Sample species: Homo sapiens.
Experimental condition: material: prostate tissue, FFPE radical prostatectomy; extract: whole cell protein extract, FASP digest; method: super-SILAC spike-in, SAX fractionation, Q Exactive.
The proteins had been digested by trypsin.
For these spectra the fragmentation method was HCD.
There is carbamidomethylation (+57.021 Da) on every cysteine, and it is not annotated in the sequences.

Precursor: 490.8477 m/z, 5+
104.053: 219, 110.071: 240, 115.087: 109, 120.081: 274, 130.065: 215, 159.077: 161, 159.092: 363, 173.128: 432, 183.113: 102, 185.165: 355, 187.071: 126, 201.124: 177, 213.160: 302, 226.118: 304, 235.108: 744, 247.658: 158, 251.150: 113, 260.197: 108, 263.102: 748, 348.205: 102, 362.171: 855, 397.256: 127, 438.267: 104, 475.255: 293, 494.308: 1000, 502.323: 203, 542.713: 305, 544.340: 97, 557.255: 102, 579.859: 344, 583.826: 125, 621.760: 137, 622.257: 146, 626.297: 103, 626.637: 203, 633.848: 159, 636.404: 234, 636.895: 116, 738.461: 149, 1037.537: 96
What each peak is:
104.053  immonium M
110.071  immonium H
120.081  immonium F
159.092  immonium W
185.165  internal-VL-CO
213.160  internal-VL
226.118  internal-PQ
235.108  a2
247.658  y4^2
251.150  internal-HL
260.197  y2
263.102  b2
348.205  internal-IPH
362.171  b3
397.256  y3
475.255  b4
494.308  y4
626.297  y15^3
626.637  y15^3 iso1
1037.537  y8
Possible peptides:
1. DFVLVPQMSQHMEDWIPHLK	0.90
Chemical formula: C112H168N28O30S2
Calculated monoisotopic mass: 2449.1923 Da
Explained intensity: 65%
Bond coverage: 8 of 19
Source protein: Bifunctional epoxide hydrolase 2 (EPHX2, P34913)
Protein's organism: Homo sapiens
Order not shown by the fragments: D1-F2, P6-M12, E13-I16, L19-K20